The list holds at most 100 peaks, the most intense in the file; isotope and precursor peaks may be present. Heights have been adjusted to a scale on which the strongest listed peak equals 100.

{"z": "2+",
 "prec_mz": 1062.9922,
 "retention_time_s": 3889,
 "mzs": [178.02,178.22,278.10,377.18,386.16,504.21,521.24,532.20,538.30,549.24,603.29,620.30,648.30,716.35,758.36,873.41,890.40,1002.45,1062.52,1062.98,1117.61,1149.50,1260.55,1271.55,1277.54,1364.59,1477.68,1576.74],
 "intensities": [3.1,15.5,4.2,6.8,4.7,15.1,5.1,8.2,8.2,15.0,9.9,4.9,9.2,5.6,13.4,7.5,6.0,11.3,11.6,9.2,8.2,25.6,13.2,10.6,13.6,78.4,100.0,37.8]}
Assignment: VGDNYVLSQFEDGYYDLK (99%)
Modified residues: none
Mass error: +0.5 ppm
Bond coverage: 9 of 17
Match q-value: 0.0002
From protein: alpha-glucosidase (CD98hc, A0A0B4KGE4)
Protein positions: 302-319
Species: Drosophila melanogaster
Neutral mass: 2123.970 Da
Peak identities: y6 758.36, y7 873.41, y8 1002.45, y9 1149.50, y10 1277.54, y11 1364.59, y12 1477.68, y13 1576.74, b4 386.16, b5 549.24, b6 648.30, y10-NH3 1260.55, b5-NH3 532.20, precursor^2+ 1062.98, int NYV 377.18

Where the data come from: The sample is from Drosophila melanogaster. Sample conditions: strain: S2 cells; material: nuclear extract; extract: immunoprecipitation eluate. Digestion of the proteins employed trypsin. MS/MS acquired on Orbitrap Fusion Lumos.